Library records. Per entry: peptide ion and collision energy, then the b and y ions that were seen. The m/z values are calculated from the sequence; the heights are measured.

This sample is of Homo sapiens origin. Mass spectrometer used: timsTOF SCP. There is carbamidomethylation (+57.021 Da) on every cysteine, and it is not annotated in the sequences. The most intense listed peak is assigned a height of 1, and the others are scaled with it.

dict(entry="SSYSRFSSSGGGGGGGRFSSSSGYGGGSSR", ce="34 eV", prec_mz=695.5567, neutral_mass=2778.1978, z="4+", mz_values=[262.15,342.16,349.18,406.20,425.17,463.23,520.25,523.73,552.24,581.27,683.31,696.32,728.34,740.33,753.34,781.85,810.36,815.37,827.36,838.87,867.38,889.90,895.89,902.40,939.41,989.43,1020.44,1046.45,1048.95,1160.50,1187.51,1259.53], intensity_values=[0.635,0.865,0.263,0.412,0.500,0.824,1.000,0.831,0.777,0.777,0.872,0.432,0.372,0.514,0.527,0.662,0.729,0.777,0.534,0.709,0.689,0.648,0.567,0.595,0.703,0.176,0.602,0.243,0.507,0.412,0.412,0.061], ann=["y2","y7²⁺","y3","y4","b4","y5","y6","b10²⁺","b11²⁺","b5","y7","y14²⁺","b6","y8","y16²⁺","y17²⁺","y18²⁺","b7","y9","y19²⁺","y20²⁺","b19²⁺","y21²⁺","b8","y22²⁺","b9","b22²⁺","b10","b23²⁺","b12","b26²⁺","b28²⁺"])

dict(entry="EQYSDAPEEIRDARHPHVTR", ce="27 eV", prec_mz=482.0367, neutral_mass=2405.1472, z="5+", mz_values=[375.24,421.17,487.28,512.29,544.79,609.35], intensity_values=[0.367,0.417,0.598,0.442,1.000,0.186], ann=["y3","b3","y8²⁺","y4","y9²⁺","y5"])

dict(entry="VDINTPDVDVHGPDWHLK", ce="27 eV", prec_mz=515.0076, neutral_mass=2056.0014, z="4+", mz_values=[260.20,397.26,398.21,426.72,442.23,495.25,543.28,544.79,583.34,602.30,651.83,698.36,709.35,757.87,795.41,808.40,852.44,854.43,865.42,989.50,1088.56,1205.58], intensity_values=[0.426,0.583,0.775,0.435,0.206,1.000,0.359,0.502,0.455,0.541,0.761,0.507,0.459,0.689,0.665,0.507,0.445,0.100,0.273,0.411,0.364,0.244], ann=["y2","y3","y6²⁺","y7²⁺","b4","y8²⁺","b5","y9²⁺","y4","y10²⁺","y11²⁺","y5","y12²⁺","y13²⁺","y6","y14²⁺","y7","b8","y15²⁺","y8","y9","b11"])